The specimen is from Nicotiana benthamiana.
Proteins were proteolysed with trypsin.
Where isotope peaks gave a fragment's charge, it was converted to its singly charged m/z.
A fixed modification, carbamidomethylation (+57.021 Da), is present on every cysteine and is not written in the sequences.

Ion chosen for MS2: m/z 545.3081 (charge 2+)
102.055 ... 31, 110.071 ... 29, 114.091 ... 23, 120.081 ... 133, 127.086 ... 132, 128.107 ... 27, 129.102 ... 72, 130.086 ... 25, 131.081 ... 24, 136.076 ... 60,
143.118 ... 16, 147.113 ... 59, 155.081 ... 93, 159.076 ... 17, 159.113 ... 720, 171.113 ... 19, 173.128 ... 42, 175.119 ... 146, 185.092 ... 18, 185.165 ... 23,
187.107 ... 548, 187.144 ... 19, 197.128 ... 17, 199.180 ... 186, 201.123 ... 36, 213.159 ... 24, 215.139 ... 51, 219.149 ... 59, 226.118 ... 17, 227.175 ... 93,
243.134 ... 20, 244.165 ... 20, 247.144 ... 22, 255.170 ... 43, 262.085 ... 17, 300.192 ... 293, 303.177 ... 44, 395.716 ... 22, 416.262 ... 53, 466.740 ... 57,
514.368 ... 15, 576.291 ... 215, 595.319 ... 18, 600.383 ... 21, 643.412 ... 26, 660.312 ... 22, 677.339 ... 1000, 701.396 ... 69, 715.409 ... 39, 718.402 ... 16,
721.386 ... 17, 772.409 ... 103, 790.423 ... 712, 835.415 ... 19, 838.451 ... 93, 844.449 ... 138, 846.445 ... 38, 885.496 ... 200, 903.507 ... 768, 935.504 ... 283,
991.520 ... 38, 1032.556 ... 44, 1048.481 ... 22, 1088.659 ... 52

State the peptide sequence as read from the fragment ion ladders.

Precursor m/z 545.3081, charge 2+, neutral mass 1088.602 Da.

Stepping through the y ions from the C-terminus, beginning from water plus a proton (19.018):
y1 175.119: +156.101 = R
y2 303.177: +128.058 = Q
y3 416.262: +113.085 = L/I
y4 576.291: +160.029 = C(+57.02)
y5 677.339: +101.048 = T
y6 790.423: +113.084 = L/I
y7 903.507: +113.084 = L/I
Between the last y ion and the whole peptide (MH+): 186.10 = tentatively S + V, order unknown

The b series is read from the N-terminus and starts from a proton (1.007):
b2 187.107: +186.100 = tentatively S + V, order unknown
b3 300.192: +113.085 = L/I

Result: <186.100>LLTCLQR, incomplete where a mass is shown. I and L are not distinguished.

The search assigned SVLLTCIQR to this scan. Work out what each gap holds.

186.100: SV, 186.100 by calculation
Whole peptide: calculated 1088.601 Da, measured 1088.602.

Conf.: confident
Peak labels:
a2 159.113
y1 175.119
internal VL-CO 185.165
b2 187.107
internal LT-CO 187.144
internal LT-H2O 197.128
internal LL-CO 199.180
internal VL 213.159
internal LT 215.139
internal LL 227.175
internal TC 262.085
b3 300.192
y2 303.177
y6^2 395.716
y3 416.262
y4 576.291
y5-NH3 660.312
y5 677.339
y6-H2O 772.409
y6 790.423
y7-H2O 885.496
y7 903.507